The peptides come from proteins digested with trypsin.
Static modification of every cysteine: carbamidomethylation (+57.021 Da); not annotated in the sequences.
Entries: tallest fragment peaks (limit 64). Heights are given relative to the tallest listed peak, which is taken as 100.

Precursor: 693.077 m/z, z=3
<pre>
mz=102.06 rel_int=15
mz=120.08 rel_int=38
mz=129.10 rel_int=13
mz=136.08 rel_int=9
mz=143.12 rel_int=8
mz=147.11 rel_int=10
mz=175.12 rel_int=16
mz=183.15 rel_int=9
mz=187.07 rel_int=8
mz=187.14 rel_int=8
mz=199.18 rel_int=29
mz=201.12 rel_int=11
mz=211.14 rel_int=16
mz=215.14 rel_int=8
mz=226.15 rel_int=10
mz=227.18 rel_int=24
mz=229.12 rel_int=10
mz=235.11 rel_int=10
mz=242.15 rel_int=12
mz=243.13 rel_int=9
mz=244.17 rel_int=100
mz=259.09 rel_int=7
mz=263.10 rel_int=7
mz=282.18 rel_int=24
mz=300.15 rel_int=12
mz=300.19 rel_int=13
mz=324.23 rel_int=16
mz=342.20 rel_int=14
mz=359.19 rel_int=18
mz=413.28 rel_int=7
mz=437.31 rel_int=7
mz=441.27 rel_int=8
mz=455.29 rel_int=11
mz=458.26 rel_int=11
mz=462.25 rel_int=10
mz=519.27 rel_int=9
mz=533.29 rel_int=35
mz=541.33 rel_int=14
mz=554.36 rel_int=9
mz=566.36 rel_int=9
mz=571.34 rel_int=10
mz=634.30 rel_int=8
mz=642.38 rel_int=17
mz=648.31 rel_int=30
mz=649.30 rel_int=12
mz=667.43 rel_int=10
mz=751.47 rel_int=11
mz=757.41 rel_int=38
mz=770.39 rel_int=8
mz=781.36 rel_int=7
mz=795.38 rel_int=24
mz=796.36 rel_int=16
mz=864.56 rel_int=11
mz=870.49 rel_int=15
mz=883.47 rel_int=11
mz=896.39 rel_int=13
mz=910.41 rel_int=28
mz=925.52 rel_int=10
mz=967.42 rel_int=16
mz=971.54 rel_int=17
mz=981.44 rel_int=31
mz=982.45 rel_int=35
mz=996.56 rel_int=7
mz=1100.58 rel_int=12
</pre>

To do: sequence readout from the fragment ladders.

A precursor at m/z 693.077 with charge 3+ means a neutral mass of 2076.209 Da.

We read the y series from the C-terminus, starting from water plus a proton (19.018):
y1 147.11: +128.09 = K
y2 244.17: +97.06 = P
y3 359.19: +115.02 = D
y4 458.26: +99.07 = V
y5 571.34: +113.08 = L/I
y6 642.38: +71.04 = A
y7 757.41: +115.03 = D
y8 870.49: +113.08 = L/I
y9 971.54: +101.05 = T
y10 1100.58: +129.04 = E
Between the last y ion and the whole peptide (MH+): 976.64 = residues left unassigned

With a proton (1.007) as the starting point, the b ladder from the N-terminus reads:
b2 201.12: +200.11 = a gap consistent with L/I + S, or T + V
b3 300.19: +99.07 = V
b5 541.33: +241.14 = a gap consistent with L/I + Q
b7 751.47: +210.14 = a gap consistent with L/I + P
b8 864.56: +113.09 = L/I

Across the two ladders, b 864.56 to the complement of y 1100.58: 113.08 = L/I

Together the steps give <gap 200.11>V<gap 241.14><gap 210.14>LLETLDALVDPK, with each open stretch written as its mass. L is written for L/I.

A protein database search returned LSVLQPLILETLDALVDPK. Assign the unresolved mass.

LS weighs 200.116, for the gap of 200.11.
LQ weighs 241.143, for the gap of 241.14.
PL weighs 210.137, for the gap of 210.14.
Whole peptide: calculated 2076.208 Da, measured 2076.209.

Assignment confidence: 99%
Peak annotations:
244.17 y2
757.41 y7
282.18 b3-H2O
359.19 y3
642.38 y6
971.54 y9
324.23 internal-PLI
870.49 y8
102.06 imm(E)
541.33 b5
300.19 b3
129.10 y1-H2O
300.15 internal-LDA
1100.58 y10
201.12 b2
864.56 b8
458.26 y4
751.47 b7
226.15 y2-H2O
147.11 y1
571.34 y5
566.36 internal-PLILE
437.31 internal-PLIL